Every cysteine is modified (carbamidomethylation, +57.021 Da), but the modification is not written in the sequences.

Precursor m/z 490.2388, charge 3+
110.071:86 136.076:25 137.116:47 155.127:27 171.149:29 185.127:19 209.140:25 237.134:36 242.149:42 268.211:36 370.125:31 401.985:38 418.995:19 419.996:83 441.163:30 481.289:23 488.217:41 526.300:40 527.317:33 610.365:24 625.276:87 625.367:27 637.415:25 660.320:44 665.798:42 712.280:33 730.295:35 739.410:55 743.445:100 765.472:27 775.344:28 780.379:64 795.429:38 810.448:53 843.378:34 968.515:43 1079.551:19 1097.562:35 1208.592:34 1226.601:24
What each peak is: 110.071 Imm-H, 739.410 y6, 810.448 y7, 968.515 y9, 526.300 y4, 730.295 b7, 1097.562 y10, 1208.592 y11-H2O, 625.367 y5, 1226.601 y11, 1079.551 y10-H2O
Proposed peptide: NQEESAANVEHLK
Match probability: 99%
Modified residues: none
Formula: C60H97N19O24
Theoretical neutral mass: 1467.6954 Da
Explained intensity: 29%
Neutral mass: 1467.695 Da
Stretches of unproven order: N1-Q2, S5-A6, E10-K13

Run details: The biological source of the sample is Homo sapiens. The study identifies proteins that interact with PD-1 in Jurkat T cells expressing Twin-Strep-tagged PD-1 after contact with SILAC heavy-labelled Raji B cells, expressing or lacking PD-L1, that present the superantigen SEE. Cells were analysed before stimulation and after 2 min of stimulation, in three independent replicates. The sample: strain: Jurkat T cells with heavy-labelled Raji B cells; material: PD-1-OST affinity-purified complexes from cell lysate; extract: Strep-Tactin affinity purification. Protease: trypsin. These spectra were measured on Orbitrap Fusion Lumos. Fragments with a clear isotope pattern were recalculated as singly charged ions.